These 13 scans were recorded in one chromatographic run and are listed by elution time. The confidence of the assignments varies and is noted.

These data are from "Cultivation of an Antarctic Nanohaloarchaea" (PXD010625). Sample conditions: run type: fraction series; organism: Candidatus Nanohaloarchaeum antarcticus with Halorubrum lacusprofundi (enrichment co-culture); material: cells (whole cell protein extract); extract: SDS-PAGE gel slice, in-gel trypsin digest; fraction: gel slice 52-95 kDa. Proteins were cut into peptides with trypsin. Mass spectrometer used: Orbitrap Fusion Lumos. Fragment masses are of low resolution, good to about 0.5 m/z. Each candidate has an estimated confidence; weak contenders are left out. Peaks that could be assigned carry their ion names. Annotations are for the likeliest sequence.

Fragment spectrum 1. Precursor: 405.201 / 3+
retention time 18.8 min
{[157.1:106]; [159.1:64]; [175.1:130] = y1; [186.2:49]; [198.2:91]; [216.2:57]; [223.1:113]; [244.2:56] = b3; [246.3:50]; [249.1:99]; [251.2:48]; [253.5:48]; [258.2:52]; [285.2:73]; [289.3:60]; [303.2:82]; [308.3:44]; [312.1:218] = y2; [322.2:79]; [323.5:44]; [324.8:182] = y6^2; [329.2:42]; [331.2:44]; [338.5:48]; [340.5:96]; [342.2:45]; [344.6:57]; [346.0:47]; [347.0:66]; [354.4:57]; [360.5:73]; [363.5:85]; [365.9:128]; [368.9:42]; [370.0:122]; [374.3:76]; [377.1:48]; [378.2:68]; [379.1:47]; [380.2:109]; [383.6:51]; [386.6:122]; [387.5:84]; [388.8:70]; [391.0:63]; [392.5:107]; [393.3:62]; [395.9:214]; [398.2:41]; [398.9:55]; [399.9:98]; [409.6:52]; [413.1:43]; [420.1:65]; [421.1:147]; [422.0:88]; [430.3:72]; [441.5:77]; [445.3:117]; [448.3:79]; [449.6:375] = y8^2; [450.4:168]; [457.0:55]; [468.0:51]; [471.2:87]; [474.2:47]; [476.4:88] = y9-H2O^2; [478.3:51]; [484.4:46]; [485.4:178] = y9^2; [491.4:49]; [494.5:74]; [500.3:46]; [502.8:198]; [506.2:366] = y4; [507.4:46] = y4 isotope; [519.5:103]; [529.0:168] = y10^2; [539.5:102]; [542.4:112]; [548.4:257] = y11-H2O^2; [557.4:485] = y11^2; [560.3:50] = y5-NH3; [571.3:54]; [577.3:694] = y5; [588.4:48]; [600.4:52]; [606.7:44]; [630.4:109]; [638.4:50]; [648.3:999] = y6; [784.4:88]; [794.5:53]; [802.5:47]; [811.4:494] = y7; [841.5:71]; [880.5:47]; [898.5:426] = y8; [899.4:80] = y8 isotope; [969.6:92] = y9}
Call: VGSASYAAGHHR with an M+1 precursor
Confidence in the match: near certain
Alternatives: none in contention

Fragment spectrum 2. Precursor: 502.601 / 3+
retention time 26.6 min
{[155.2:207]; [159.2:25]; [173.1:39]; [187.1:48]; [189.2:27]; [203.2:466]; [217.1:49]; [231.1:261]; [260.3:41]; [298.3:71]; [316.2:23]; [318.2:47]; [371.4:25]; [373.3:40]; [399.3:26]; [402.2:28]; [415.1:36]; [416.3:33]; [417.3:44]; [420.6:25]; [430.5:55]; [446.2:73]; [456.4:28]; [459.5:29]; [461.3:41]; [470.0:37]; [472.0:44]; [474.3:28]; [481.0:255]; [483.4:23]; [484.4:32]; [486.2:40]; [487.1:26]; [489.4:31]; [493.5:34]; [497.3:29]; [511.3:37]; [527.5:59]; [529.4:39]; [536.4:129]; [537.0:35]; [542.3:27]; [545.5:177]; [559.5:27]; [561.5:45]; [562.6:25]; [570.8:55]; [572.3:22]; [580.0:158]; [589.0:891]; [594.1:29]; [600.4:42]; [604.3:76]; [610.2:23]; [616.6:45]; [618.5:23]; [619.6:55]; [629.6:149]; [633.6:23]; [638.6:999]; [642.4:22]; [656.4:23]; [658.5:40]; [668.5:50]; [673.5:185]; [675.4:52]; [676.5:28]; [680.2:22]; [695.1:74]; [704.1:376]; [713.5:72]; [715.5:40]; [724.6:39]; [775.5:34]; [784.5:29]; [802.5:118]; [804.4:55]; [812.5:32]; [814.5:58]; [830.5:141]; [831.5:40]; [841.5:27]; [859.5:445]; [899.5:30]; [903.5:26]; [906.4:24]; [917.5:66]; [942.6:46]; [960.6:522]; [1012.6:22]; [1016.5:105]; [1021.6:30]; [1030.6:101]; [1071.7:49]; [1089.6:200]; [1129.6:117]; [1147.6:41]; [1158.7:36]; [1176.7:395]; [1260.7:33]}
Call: unassigned

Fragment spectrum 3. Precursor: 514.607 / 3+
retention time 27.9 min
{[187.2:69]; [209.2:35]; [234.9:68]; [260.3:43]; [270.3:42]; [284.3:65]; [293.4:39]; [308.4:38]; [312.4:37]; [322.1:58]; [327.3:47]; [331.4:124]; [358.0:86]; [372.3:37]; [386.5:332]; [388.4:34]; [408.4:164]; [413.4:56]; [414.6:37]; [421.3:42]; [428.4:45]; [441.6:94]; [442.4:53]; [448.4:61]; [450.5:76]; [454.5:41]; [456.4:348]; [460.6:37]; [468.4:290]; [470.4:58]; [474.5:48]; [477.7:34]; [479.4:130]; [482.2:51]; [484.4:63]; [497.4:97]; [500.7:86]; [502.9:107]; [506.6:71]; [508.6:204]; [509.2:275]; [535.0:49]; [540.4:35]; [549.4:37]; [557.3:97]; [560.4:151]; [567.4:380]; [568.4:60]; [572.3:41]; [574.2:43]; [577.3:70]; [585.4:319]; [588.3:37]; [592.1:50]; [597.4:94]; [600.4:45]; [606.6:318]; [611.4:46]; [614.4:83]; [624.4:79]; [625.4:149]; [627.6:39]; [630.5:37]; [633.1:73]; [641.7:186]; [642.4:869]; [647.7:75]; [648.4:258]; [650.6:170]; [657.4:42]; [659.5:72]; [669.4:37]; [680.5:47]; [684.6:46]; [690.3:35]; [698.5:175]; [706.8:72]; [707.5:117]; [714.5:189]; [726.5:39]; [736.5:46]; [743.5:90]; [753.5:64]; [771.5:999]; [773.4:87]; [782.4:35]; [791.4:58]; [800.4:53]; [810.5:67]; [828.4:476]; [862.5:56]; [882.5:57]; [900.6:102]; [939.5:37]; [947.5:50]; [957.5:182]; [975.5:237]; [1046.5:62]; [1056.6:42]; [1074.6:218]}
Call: unidentified

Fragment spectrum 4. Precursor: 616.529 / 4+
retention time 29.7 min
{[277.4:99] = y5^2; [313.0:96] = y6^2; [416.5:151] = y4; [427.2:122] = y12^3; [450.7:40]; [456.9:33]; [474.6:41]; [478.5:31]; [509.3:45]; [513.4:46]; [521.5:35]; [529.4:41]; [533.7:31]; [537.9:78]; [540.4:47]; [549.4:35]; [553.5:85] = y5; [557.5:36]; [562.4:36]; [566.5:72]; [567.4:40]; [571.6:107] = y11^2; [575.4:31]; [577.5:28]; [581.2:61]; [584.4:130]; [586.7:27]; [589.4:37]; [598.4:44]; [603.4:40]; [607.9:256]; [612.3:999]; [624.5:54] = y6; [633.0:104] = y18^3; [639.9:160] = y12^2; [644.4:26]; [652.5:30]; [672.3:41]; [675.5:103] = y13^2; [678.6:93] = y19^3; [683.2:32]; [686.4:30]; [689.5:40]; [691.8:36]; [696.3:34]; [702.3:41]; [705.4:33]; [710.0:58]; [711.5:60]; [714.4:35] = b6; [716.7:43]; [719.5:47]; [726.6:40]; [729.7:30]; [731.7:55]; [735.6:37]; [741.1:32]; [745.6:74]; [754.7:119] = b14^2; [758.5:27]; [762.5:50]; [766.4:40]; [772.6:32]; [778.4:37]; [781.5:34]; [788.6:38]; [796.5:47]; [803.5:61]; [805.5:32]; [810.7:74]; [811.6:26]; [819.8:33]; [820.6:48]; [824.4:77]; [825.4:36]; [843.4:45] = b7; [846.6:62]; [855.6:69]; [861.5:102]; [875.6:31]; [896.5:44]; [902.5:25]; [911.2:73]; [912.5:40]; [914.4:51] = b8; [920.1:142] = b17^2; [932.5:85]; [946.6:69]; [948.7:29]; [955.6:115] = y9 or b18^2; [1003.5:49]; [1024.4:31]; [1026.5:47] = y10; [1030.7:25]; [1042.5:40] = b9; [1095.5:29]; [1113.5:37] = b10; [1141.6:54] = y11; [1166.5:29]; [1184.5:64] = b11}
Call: EADNHFEAQAAHDAMAEAHGALR with an M+1 precursor
Confidence in the match: near certain
Alternatives: none in contention

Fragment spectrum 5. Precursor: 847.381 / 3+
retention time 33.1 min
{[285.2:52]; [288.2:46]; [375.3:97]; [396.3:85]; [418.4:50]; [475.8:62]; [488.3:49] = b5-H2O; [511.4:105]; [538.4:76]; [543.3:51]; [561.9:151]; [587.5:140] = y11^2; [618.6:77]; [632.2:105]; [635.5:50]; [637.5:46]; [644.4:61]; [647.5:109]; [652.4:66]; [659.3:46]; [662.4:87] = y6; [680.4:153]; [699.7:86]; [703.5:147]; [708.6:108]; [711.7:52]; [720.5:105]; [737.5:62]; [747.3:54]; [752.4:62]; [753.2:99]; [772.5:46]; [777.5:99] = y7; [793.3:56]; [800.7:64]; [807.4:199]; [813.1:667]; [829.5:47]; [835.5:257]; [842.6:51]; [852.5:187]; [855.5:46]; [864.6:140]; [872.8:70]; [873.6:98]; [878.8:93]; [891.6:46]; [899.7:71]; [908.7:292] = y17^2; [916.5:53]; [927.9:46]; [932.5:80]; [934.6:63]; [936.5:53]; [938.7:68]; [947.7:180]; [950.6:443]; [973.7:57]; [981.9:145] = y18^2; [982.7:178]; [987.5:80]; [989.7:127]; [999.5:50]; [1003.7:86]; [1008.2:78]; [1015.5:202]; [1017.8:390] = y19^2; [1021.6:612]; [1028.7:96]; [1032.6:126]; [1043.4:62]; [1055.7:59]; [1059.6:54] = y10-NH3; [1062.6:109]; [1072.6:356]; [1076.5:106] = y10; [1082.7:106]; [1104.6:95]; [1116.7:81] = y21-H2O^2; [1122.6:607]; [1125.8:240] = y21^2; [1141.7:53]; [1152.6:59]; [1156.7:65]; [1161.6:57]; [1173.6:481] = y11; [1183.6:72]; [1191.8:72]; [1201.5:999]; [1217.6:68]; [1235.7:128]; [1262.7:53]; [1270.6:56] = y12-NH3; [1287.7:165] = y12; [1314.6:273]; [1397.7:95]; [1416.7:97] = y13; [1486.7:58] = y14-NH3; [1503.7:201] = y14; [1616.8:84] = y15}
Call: SAMSEAFAQLSENPGNKDEAESAR with an M+1 precursor
Confidence in the match: toss-up
Alternatives: SAMSEAFAQ[+0.9840]LSENPGNKDEAESAR (toss-up)
Deamidation and a 13C precursor both add about 1 Da.

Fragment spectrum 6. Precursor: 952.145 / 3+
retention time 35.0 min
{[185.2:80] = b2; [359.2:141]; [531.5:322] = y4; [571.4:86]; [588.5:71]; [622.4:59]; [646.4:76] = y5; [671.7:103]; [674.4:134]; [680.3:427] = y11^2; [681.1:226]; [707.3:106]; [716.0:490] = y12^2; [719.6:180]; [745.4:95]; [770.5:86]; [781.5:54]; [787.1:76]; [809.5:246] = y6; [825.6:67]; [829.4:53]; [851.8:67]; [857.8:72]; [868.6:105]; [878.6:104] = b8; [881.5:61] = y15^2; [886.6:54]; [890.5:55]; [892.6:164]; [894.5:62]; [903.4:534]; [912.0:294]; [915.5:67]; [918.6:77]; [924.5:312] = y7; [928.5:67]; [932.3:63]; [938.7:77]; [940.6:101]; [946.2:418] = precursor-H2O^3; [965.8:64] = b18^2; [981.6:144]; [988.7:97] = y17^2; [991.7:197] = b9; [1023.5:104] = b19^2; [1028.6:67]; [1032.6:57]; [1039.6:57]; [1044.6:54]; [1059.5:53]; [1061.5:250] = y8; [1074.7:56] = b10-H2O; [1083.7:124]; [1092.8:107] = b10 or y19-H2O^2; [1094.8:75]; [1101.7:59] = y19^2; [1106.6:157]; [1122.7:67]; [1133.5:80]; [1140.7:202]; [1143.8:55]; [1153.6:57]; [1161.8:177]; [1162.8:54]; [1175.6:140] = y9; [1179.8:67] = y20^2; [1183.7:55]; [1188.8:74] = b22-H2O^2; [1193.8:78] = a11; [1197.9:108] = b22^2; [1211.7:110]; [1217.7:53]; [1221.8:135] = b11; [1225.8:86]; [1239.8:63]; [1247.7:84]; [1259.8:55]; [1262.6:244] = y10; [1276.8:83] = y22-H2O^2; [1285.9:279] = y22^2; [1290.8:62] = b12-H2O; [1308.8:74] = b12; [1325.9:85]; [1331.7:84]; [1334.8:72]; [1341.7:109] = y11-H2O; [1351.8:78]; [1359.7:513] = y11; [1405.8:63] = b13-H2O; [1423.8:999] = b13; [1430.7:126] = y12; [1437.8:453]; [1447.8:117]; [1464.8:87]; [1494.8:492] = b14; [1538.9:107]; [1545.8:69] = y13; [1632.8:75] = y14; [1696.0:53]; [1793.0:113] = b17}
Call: LAVPDRLLLTESDAPSNHDYDAVWR with an M+1 precursor
Confidence in the match: near certain
Alternatives: none in contention

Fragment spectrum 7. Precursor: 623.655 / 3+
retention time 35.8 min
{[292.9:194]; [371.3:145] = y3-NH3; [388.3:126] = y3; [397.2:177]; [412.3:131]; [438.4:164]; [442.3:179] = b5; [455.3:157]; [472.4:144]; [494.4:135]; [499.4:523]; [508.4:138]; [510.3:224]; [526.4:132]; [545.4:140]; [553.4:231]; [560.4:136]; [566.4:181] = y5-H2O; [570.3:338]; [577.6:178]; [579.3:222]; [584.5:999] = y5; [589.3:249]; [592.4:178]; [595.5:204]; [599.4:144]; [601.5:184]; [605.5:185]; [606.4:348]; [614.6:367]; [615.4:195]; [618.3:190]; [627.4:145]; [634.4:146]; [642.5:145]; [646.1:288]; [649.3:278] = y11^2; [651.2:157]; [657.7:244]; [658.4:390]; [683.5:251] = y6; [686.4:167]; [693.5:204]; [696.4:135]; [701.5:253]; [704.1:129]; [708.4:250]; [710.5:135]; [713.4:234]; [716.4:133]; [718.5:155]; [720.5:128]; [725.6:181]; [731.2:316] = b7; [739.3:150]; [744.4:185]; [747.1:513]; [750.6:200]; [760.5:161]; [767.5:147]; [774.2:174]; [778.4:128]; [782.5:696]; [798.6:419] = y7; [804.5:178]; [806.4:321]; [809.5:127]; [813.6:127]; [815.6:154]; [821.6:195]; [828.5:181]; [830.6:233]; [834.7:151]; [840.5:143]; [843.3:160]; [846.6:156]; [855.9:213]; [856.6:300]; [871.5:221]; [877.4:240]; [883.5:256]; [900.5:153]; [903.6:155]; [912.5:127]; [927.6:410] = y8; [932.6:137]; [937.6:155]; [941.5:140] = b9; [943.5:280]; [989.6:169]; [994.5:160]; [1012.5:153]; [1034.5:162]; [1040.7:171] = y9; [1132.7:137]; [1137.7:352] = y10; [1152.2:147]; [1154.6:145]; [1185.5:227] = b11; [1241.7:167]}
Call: GDLGVEC[+57.0215]PLEDVPVIQK with an M+1 precursor
Confidence in the match: near certain
Alternatives: none in contention

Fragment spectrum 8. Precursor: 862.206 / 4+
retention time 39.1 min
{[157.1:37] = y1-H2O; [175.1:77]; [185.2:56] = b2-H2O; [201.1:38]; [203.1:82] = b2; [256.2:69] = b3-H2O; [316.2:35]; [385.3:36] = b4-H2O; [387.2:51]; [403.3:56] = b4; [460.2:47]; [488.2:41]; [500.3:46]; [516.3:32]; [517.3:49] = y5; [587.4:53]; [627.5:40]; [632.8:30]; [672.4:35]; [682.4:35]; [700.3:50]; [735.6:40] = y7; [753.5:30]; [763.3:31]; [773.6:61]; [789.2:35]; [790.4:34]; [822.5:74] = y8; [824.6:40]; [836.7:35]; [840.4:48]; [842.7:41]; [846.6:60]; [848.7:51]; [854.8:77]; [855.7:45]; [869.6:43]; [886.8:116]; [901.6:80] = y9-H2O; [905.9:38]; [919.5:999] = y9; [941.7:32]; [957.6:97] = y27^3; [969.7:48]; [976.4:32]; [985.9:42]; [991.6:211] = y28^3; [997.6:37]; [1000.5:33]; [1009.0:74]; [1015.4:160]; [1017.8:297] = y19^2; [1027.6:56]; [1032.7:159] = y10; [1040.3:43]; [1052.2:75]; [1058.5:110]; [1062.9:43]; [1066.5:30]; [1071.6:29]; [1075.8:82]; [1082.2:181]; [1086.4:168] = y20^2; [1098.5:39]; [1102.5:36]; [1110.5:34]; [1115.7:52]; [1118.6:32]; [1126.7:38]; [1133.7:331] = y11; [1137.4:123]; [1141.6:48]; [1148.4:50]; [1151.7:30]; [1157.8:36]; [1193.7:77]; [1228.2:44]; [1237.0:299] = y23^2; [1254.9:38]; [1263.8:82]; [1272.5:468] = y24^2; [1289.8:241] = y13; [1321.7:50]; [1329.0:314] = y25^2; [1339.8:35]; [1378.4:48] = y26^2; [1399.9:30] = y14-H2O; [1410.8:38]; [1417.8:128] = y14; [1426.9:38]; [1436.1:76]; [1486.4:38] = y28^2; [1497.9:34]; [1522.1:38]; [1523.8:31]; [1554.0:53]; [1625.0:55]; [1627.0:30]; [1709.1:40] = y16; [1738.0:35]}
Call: TTAEATDVIASLTHPVEYKQGVTLPSFAGLTAR with an M+1 precursor
Confidence in the match: near certain
Alternatives: none in contention

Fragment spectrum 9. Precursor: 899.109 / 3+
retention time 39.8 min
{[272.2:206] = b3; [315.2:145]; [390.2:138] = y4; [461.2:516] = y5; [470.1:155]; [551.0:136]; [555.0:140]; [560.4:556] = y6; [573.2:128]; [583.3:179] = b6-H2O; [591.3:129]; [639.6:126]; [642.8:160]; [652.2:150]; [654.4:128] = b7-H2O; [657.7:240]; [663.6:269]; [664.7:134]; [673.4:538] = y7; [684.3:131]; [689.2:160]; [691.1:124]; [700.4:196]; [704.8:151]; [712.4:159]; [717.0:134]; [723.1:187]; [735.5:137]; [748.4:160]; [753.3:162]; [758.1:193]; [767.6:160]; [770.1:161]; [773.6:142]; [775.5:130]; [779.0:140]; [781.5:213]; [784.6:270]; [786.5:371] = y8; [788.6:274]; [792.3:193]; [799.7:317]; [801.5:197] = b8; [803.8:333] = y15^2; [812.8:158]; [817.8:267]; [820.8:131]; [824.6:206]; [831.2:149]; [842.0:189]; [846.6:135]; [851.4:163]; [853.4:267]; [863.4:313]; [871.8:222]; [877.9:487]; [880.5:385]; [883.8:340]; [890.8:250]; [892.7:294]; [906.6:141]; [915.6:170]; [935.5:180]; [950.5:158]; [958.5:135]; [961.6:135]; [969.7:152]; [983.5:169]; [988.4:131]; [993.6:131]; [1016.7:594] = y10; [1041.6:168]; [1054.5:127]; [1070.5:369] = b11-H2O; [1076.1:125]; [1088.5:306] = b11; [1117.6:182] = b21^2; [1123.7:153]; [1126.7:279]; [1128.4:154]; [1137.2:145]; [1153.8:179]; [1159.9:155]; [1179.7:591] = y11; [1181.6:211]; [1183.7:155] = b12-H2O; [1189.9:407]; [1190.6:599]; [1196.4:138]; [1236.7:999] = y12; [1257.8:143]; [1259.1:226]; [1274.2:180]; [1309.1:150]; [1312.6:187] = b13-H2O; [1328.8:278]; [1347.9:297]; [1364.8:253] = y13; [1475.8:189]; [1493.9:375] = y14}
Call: TVAVETAEGETIEQGYDDLLVATGGR with an M+1 precursor
Confidence in the match: near certain
Alternatives: none in contention

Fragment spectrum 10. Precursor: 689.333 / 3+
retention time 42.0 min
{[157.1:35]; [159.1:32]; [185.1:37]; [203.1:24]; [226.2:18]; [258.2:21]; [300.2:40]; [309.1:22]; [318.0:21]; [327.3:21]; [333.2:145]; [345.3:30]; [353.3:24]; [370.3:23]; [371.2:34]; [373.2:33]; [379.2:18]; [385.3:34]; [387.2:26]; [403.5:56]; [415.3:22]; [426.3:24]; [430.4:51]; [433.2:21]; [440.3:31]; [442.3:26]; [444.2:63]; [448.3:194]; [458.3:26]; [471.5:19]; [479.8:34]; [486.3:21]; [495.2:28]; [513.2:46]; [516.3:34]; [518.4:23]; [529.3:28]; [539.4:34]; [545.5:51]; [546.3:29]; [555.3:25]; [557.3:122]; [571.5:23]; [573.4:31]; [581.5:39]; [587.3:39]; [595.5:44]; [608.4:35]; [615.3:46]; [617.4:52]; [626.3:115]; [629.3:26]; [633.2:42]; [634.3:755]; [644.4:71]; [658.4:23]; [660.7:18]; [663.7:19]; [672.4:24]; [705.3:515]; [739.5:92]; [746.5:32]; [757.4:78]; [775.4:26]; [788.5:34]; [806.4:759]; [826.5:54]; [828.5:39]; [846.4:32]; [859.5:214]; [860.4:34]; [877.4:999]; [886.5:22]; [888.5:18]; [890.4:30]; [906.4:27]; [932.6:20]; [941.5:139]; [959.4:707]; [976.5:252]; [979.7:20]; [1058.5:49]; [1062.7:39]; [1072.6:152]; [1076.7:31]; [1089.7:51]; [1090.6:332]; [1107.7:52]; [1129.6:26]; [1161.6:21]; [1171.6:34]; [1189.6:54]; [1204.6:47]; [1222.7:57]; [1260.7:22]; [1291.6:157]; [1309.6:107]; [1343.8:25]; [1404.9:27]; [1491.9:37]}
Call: unidentified

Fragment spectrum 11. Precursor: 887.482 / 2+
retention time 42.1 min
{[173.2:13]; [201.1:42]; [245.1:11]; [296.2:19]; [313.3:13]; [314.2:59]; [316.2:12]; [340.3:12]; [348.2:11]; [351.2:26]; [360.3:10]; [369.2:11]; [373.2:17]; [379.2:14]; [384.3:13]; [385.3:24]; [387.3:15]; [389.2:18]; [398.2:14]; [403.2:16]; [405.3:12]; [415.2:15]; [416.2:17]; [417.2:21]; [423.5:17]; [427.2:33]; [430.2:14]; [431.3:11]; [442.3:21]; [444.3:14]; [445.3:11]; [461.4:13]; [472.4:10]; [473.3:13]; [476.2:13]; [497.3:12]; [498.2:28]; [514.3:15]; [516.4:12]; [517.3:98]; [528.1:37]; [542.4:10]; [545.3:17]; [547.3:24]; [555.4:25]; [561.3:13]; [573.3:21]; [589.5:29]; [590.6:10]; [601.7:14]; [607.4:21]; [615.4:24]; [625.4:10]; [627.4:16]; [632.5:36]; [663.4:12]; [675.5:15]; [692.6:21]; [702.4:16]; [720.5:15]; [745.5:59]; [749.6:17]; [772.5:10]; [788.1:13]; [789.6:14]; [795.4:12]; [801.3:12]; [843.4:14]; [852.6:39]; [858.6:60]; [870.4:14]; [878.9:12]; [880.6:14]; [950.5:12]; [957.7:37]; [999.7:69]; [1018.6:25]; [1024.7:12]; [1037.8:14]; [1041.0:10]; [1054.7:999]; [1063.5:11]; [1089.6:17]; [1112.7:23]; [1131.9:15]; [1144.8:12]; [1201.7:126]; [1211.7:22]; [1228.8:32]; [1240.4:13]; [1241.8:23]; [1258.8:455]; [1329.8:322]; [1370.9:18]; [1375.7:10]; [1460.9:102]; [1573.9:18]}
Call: unassigned

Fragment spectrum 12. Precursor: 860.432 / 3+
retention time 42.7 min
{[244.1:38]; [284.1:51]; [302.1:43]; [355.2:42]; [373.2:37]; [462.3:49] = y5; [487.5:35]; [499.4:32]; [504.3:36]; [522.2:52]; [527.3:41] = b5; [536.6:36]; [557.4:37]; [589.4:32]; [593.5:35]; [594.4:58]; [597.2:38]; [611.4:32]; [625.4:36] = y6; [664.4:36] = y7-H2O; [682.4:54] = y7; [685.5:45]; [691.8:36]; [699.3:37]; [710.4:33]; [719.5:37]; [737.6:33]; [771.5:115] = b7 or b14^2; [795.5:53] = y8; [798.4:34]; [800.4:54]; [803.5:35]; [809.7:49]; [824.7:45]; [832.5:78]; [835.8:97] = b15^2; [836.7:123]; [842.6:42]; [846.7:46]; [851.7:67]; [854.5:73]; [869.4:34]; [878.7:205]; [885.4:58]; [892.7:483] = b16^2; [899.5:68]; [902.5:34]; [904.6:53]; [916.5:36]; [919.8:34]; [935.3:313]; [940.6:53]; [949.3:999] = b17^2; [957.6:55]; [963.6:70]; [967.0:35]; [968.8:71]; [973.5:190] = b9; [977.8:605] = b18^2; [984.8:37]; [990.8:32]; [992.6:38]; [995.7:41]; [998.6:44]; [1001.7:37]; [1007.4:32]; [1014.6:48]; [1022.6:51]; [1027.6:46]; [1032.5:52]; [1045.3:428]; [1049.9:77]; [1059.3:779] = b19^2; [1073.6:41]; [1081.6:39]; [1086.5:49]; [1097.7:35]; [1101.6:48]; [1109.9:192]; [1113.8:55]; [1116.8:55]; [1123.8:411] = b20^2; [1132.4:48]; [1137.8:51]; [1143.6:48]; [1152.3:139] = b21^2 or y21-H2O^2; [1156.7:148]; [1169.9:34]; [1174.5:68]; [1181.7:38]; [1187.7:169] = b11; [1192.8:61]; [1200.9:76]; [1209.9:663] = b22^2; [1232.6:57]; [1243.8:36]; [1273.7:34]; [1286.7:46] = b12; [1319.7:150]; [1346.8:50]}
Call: AGERIPFSDVDVVRELLGYEGDAA with an M+1 precursor
Confidence in the match: near certain
Alternatives: none in contention

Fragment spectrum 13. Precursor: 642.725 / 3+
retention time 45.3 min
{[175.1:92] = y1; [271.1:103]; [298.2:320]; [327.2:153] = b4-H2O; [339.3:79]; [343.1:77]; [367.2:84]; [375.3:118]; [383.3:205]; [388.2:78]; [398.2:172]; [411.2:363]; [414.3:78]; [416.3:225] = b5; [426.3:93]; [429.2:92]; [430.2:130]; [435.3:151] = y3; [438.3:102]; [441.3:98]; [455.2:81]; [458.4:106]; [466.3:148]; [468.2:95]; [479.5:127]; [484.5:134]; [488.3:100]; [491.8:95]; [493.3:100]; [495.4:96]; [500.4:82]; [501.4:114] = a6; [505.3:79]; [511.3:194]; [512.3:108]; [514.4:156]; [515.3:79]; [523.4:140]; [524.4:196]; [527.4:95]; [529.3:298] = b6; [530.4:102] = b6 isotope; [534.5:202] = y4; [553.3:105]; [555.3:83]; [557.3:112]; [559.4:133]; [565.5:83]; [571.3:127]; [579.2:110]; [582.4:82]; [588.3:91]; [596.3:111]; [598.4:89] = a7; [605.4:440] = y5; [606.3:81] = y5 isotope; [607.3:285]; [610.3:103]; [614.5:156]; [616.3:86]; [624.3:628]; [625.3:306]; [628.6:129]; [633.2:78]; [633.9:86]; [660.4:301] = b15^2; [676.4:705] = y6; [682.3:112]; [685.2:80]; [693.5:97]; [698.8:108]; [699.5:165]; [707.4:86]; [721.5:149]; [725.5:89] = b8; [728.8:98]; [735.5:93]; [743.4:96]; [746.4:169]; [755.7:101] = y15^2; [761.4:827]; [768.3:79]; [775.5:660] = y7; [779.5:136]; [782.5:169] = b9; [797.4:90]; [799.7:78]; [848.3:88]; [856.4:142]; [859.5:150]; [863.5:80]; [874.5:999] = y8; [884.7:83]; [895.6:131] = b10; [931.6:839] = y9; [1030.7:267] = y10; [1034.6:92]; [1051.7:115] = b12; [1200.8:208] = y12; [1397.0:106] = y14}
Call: ATTAAIPVGLVGVVAAVFLR with an M+1 precursor
Confidence in the match: near certain
Alternatives: none in contention